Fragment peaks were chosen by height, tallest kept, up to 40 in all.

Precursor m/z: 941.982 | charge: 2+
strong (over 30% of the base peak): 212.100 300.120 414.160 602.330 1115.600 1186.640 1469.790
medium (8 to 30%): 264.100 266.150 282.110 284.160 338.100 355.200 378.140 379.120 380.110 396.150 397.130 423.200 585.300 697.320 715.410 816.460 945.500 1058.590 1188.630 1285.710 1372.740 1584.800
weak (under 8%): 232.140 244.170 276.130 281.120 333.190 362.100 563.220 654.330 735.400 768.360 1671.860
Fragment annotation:
y2 +GR 232.14
y3 +T 333.19
y6 +PTA 602.33
y7 +I 715.41
y8 +T 816.46
y9 +E 945.50
y10 +L 1058.59
y11 +G 1115.60
y12 +A 1186.64
y13 +V 1285.71
y14 +S 1372.74
y15 +P 1469.79
y15^2 735.40
y16 +D 1584.80
y17 +S 1671.86
b2 +NP 212.10
b4 +SD 414.16
b7 +PSV 697.32
b8 +A 768.36
y6-NH3 585.30
b3-H2O 281.12
b3-NH3 282.11
b4-H2O 396.15
b4-NH3 397.13
PSV-H2O internal 266.15
PSV internal 284.16
PSD internal 300.12
PSVA internal 355.20
Candidates:
1) NPSDPSVAGLETIPTATGR	99%
Mods: none
Intensity explained: 85%
Bond coverage: 14 of 18
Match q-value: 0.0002
Taxon: Rattus norvegicus
Observed mass: 1881.949 Da
Order not fixed by the main ion series: N1-P2, P14-A16, G18-R19

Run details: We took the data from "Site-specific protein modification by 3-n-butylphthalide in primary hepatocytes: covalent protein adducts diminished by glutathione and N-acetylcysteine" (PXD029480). Species sampled: Rattus norvegicus. The study compares the hepatotoxicity of 3-n-butylphthalide and its major metabolites in primary human and rat hepatocytes, and maps covalent protein adducts formed by the reactive metabolite 3-OH-NBP. It also tests whether glutathione or N-acetylcysteine reduces these adducts. The single deposited run appears to be a control sample from rat hepatocytes. Proteolysis was carried out with trypsin. The mass spectrometer used for acquisition was Q Exactive HF-X.